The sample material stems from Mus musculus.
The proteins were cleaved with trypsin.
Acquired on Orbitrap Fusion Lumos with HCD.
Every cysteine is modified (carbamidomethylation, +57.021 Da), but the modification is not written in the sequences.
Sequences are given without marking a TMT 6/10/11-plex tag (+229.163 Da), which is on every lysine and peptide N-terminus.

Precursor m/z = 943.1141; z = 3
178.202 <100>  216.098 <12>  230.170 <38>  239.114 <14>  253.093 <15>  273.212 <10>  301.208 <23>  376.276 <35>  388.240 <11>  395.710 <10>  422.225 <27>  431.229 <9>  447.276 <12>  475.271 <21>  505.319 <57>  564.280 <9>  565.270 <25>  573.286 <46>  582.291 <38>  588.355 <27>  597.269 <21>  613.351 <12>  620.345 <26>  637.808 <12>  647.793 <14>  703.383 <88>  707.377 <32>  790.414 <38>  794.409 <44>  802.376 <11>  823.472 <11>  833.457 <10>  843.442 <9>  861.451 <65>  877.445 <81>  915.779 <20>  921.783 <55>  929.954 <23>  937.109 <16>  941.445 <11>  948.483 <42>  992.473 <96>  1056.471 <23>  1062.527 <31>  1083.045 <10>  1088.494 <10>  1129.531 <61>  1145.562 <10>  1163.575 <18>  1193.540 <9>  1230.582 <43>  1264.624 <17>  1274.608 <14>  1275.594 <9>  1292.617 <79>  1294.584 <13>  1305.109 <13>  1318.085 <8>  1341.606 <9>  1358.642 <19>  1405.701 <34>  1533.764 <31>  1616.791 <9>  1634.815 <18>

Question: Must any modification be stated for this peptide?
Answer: Yep: oxidation on M17.

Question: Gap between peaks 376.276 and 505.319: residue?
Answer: A gap of 129.043 fits glutamate (E), residue mass 129.043.

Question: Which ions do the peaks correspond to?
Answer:
mz,ion
216.098,internal NT
230.170,intact tag
239.114,internal TH
253.093,internal HD
273.212,a1+
301.208,b1+
376.276,y1+
388.240,b2+
447.276,a3+
475.271,b3+
505.319,y2+
565.270,y8-CH4SO++
588.355,b4+
597.269,y8++
620.345,y3+
647.793,y9++
703.383,b5+
707.377,y4+
790.414,b6+
794.409,y5+
833.457,a7+
843.442,b7-H2O+
861.451,b7+
877.445,y6-CH4SO+
921.783,parent-CH4SO+++
937.109,parent-H2O+++
941.445,y6+
948.483,b8+
992.473,y7-CH4SO+
1056.471,y7+
1062.527,b9+
1129.531,y8-CH4SO+
1145.562,b10-H2O+
1163.575,b10+
1193.540,y8+
1230.582,y9-CH4SO+
1264.624,a11+
1274.608,b11-H2O+
1275.594,b11-NH3+
1292.617,b11+
1294.584,y9+
1358.642,y10-CH4SO+
1405.701,b12+
1533.764,b13+
1616.791,b14-H2O+
1634.815,b14+

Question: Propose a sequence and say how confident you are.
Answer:
#1 ASSIDSASNTELQTHDM(ox)SSDEK | 0.99

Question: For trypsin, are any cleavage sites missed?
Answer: No missed sites.

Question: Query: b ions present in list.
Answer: b1, b2, b3, b4, b5, b6, b7, b8, b9, b10, b11, b12, b13 and b14.

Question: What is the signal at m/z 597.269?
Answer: The peak at m/z 597.269 is the ion y8++, which here means the last 8 residues (HDMSSDEK), charge 2+.

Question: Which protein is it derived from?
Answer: Lipopolysaccharide-responsive and beige-like anchor protein (Lrba, Q9ESE1), residues 998 to 1019.